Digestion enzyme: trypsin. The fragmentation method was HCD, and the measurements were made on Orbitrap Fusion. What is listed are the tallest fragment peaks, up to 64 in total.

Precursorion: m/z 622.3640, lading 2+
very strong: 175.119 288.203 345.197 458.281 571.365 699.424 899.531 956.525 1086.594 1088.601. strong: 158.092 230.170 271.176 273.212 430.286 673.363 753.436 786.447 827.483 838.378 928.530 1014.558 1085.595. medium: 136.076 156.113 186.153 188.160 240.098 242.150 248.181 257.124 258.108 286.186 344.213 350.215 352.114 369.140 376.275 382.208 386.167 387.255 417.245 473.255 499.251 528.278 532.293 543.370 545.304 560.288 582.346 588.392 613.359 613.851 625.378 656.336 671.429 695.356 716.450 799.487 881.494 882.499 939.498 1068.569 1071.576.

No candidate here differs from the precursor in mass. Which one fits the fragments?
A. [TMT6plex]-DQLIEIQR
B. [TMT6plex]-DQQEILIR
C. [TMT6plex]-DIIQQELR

Select C ([TMT6plex]-DIIQQELR). Compare the matched b and y ions: 6 for A, 6 for B and 13 for C.

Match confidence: 0.99
Fragment matches: 175.119 -> y1 | 288.203 -> y2 | 417.245 -> y3 | 545.304 -> y4 | 673.363 -> y5 | 786.447 -> y6 | 899.531 -> y7 | 345.197 -> b1 | 458.281 -> b2 | 571.365 -> b3 | 699.424 -> b4 | 827.483 -> b5 | 956.525 -> b6 | 158.092 -> y1-NH3 | 271.176 -> y2-NH3 | 528.278 -> y4-NH3 | 656.336 -> y5-NH3 | 882.499 -> y7-NH3 | 939.498 -> b6-NH3 | 430.286 -> a2 | 543.370 -> a3 | 671.429 -> a4 | 799.487 -> a5 | 928.530 -> a6 | 613.359 -> p-H2O 2+ | 613.851 -> p-NH3 2+ | 240.098 -> internal QE-H2O | 242.150 -> internal IQ | 257.124 -> internal QQ | 258.108 -> internal QE | 386.167 -> internal QQE | 499.251 -> internal IQQE | 230.170 -> tag ion